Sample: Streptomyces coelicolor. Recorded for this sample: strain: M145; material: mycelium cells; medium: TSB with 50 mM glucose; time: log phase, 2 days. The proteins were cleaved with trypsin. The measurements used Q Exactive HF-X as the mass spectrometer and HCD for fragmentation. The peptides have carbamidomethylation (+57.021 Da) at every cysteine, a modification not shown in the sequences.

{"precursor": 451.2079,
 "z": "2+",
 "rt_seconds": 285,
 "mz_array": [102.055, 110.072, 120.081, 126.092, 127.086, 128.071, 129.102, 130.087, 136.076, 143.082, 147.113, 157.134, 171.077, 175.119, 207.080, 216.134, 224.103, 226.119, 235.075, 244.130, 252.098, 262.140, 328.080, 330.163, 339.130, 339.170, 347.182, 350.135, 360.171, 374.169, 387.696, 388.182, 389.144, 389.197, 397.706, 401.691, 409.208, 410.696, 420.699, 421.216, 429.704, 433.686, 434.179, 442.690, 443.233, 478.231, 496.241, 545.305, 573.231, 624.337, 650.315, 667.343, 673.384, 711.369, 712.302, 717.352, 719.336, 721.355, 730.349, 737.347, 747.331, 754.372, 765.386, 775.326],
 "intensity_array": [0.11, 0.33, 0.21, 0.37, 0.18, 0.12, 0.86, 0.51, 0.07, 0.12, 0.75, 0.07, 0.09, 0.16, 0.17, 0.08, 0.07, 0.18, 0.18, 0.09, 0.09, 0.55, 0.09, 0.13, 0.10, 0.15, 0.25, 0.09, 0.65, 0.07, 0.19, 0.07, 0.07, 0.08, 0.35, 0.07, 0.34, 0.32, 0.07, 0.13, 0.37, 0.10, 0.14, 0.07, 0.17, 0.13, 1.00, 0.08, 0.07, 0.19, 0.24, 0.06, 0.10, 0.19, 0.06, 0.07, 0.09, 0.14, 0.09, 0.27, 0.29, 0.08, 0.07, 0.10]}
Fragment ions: y1 (147.113), y2 (262.140), y3 (409.208), y4 (496.241), y5 (667.343), y6 (754.372), b2 (235.075), y1-H2O (129.102), y1-NH3 (130.087), y2-H2O (244.130), y4-H2O (478.231), y5-NH3 (650.315), y6-NH3 (737.347), b2-CH4SO (171.077), a2 (207.080), prec-NH3++ (442.690), SFD internal (350.135), immonium F (120.081)
Rank 1: M[+15.9949]SK[+43.0058]SFDK - probable
Theoretical neutral mass: 900.4011 Da | Explained intensity: 45% | Bonds covered: 6 of 6 | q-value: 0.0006 | Source protein: Membrane protein (SCO2067, Q9S2S3) | Protein positions: 223-229 | Precursor neutral mass: 900.401 Da | Stretches of unproven order: none